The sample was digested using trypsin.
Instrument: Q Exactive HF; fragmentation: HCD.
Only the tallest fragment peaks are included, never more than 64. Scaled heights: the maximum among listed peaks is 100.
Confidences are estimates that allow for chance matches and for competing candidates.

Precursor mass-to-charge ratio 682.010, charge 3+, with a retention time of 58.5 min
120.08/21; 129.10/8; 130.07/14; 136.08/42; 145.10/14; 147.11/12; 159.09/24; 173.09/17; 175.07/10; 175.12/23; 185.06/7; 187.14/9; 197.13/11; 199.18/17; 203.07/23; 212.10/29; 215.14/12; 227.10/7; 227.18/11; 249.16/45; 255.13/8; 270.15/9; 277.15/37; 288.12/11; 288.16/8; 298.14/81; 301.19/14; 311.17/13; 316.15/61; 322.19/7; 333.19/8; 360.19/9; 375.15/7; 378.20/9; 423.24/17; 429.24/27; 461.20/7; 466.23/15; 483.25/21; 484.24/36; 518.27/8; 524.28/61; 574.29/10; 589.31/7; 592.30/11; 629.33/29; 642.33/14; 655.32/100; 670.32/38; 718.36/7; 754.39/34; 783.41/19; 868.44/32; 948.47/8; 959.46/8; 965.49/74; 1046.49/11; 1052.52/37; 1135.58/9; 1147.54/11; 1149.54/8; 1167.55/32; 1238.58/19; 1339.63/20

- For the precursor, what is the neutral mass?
  Applying (m/z − 1.00728) × 3 yields 2043.008 Da.

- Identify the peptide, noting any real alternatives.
  DSIIYLTADSPNVMTTFR
Match confidence: 99%
Other possibilities: none in contention

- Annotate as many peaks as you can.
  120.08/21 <immonium F>; 129.10/8 <?>; 130.07/14 <?>; 136.08/42 <immonium Y>; 145.10/14 <int TA-CO>; 147.11/12 <?>; 159.09/24 <?>; 173.09/17 <int TA>; 175.07/10 <a2>; 175.12/23 <y1>; 185.06/7 <b2-H2O>; 187.14/9 <int LT-CO>; 197.13/11 <int LT-H2O>; 199.18/17 <int II-CO>; 203.07/23 <b2>; 212.10/29 <int PN>; 215.14/12 <int LT>; 227.10/7 <?>; 227.18/11 <int II>; 249.16/45 <int IY-CO>; 255.13/8 <?>; 270.15/9 <?>; 277.15/37 <int IY>; 288.12/11 <int TAD>; 288.16/8 <a3>; 298.14/81 <b3-H2O>; 301.19/14 <?>; 311.17/13 <int PNV>; 316.15/61 <b3>; 322.19/7 <y2>; 333.19/8 <?>; 360.19/9 <int YLT-H2O>; 375.15/7 <int TADS>; 378.20/9 <int YLT>; 423.24/17 <y3>; 429.24/27 <b4>; 461.20/7 <?>; 466.23/15 <?>; 483.25/21 <y8(2+)>; 484.24/36 <?>; 518.27/8 <?>; 524.28/61 <y4>; 574.29/10 <b5-H2O>; 589.31/7 <?>; 592.30/11 <b5>; 629.33/29 <?>; 642.33/14 <?>; 655.32/100 <y5>; 670.32/38 <y12(2+)>; 718.36/7 <?>; 754.39/34 <y6>; 783.41/19 <?>; 868.44/32 <y7>; 948.47/8 <y8-NH3>; 959.46/8 <?>; 965.49/74 <y8>; 1046.49/11 <?>; 1052.52/37 <y9>; 1135.58/9 <?>; 1147.54/11 <?>; 1149.54/8 <y10-H2O>; 1167.55/32 <y10>; 1238.58/19 <y11>; 1339.63/20 <y12>

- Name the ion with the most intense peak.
  The ion y5 gives the peak at m/z 655.32; it corresponds to the last 5 residues (MTTFR), charge 1+.

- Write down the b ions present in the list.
  b2, b3, b4 and b5.

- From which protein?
  tRNA methyltransferase 10 homolog C (TRMT10C, Q7L0Y3), residues 285 to 302.

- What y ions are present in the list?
  y1, y2, y3, y4, y5, y6, y7, y8, y9, y10, y11 and y12.